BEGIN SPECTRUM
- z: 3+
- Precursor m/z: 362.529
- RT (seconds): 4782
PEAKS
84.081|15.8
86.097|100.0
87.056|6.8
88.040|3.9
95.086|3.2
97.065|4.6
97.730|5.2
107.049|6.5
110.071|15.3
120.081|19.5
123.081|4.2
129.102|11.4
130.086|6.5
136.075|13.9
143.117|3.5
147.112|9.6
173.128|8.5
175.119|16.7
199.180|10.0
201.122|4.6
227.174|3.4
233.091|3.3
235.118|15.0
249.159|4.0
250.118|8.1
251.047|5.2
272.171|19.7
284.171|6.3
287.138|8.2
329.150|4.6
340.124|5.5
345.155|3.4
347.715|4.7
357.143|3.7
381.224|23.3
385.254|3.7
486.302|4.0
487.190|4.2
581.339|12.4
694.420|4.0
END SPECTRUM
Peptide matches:
1. DSHFLTLPR	firm
Elemental formula: C49H76N14O14
Monoisotopic mass: 1084.5665 Da
Bond coverage: 6 of 8
Organism: Mus musculus
Neutral mass: 1084.565 Da
Order taken from the database: D1-H3
Labelled peaks: 86.097 imm(L/I), 88.040 a_1, 110.071 imm(H), 120.081 imm(F), 175.119 y_1, 272.171 y_2, 340.124 b_3, 385.254 y_3, 486.302 y_4, 487.190 b_4

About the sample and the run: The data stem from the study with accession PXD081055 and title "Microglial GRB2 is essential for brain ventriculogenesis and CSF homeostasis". Sample origin: Mus musculus. Experimental condition: material: whole brain; genotype: wild type (Grb2 fl/fl control). Proteolysis was carried out with trypsin. The mass spectrometer used was Q Exactive Plus, with HCD as the fragmentation method.